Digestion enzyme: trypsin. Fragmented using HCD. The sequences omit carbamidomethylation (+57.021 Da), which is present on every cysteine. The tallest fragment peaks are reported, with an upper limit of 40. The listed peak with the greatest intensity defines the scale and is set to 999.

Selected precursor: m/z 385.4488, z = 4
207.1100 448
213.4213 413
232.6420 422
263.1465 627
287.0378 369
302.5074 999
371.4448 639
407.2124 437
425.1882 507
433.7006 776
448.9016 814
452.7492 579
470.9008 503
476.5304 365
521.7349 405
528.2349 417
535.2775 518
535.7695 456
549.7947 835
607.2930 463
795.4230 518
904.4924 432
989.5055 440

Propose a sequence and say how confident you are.
GHLRPSFHGHHEK
How sure: 95%

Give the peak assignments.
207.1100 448 y3²⁺
213.4213 413 unknown
232.6420 422 b4²⁺
263.1465 627 unknown
287.0378 369 unknown
302.5074 999 unknown
371.4448 639 unknown
407.2124 437 unknown
425.1882 507 unknown
433.7006 776 unknown
448.9016 814 y11³⁺
452.7492 579 unknown
470.9008 503 unknown
476.5304 365 unknown
521.7349 405 unknown
528.2349 417 unknown
535.2775 518 unknown
535.7695 456 unknown
549.7947 835 unknown
607.2930 463 y5
795.4230 518 b7
904.4924 432 unknown
989.5055 440 b9

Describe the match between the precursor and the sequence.
Error +0.7 ppm vs. calculated m/z 385.4485.

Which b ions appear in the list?
b4, b7 and b9.

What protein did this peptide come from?
Cadherin-11 (CDH11, P55287), residues 29 to 41.